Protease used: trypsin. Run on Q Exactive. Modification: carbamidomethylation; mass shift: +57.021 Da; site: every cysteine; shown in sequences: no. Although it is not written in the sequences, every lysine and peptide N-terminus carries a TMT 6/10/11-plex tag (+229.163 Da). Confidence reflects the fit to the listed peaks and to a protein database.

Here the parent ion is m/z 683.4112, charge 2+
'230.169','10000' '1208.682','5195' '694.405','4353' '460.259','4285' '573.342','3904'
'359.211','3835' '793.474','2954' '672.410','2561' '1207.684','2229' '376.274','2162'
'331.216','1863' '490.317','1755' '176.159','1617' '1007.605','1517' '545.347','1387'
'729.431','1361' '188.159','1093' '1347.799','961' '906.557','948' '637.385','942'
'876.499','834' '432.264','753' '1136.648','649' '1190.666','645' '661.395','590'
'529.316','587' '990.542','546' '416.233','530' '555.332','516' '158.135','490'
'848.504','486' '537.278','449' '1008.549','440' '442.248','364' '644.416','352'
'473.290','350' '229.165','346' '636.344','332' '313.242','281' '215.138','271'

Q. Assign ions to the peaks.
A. 215.138 (int(TI)), 230.169 (intact tag), 331.216 (a1), 359.211 (b1), 376.274 (y1), 432.264 (a2), 442.248 (b2-H2O), 460.259 (b2), 473.290 (y2-NH3), 490.317 (y2), 545.347 (a3), 555.332 (b3-H2O), 573.342 (b3), 637.385 (y3), 644.416 (a4), 672.410 (b4), 694.405 (y4), 729.431 (b5), 793.474 (y5), 848.504 (a6), 876.499 (b6), 906.557 (y6), 990.542 (b7), 1007.605 (y7)

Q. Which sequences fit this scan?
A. ETIVGFNK
Assignment confidence: very high

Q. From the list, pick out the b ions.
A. b1, b2, b3, b4, b5, b6 and b7.

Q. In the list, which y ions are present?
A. y1, y2, y3, y4, y5, y6 and y7.

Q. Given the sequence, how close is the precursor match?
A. Referenced to the computed m/z of 683.4107, the error is +0.7 ppm.

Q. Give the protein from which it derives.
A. ATP synthase subunit beta (NEMVEDRAFT_v1g230667, A7SPP0), residues 374 to 381.